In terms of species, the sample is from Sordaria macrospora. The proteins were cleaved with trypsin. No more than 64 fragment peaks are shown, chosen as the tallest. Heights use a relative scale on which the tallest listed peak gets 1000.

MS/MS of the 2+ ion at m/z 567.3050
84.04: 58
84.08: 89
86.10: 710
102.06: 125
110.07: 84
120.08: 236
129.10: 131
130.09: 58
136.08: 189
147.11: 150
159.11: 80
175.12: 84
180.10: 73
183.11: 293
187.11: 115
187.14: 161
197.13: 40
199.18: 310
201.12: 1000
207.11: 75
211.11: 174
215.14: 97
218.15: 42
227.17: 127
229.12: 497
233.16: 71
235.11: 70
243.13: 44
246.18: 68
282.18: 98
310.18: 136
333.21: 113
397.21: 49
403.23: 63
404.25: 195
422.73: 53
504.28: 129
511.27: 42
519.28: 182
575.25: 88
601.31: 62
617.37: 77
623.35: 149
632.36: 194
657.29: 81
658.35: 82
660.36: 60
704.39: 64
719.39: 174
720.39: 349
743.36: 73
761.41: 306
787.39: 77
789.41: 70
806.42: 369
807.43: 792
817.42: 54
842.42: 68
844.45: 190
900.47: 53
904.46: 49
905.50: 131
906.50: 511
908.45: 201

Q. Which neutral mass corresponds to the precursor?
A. 1132.595 Da, found by subtracting 1.00728 from the m/z and multiplying the difference by 2.

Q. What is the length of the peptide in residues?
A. 11 residues.

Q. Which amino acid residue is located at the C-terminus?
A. Lysine, i.e. K.

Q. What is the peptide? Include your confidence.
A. EVVSSLDASVK
Reliability: confident, 99%

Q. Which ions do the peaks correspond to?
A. 84.04 [Imm-E-H2O], 84.08 [Imm-K-NH3], 86.10 [Imm-L/I], 102.06 [a1], 129.10 [y1-H2O], 130.09 [y1-NH3], 147.11 [y1], 159.11 [int. VS-CO], 187.11 [int. VS], 201.12 [a2], 211.11 [b2-H2O], 229.12 [b2], 246.18 [y2], 310.18 [b3-H2O], 333.21 [y3], 397.21 [b4-H2O], 404.25 [y4], 519.28 [y5], 632.36 [y6], 719.39 [y7], 806.42 [y8], 905.50 [y9]

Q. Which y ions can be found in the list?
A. y1, y2, y3, y4, y5, y6, y7, y8 and y9.